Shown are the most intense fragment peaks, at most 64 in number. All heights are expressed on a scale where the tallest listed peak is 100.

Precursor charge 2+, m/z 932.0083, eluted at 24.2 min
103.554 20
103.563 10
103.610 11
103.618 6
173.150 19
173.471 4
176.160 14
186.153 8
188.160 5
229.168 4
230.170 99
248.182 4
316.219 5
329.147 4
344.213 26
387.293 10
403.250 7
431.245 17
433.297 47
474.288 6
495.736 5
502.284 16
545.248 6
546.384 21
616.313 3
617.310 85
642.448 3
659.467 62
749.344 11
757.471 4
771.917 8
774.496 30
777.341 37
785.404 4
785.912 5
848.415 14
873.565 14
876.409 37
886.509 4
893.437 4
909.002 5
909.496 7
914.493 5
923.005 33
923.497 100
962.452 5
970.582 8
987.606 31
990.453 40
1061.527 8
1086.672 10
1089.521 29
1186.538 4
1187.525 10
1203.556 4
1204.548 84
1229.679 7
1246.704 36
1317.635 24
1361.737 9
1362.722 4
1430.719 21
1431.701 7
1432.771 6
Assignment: not identified
Precursor neutral mass: 1862.002 Da

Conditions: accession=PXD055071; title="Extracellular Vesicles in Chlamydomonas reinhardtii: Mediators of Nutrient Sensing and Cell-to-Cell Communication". Sampled organism(s): Chlamydomonas reinhardtii. Enzyme used for proteolysis: trypsin. Measured on Orbitrap Fusion (HCD).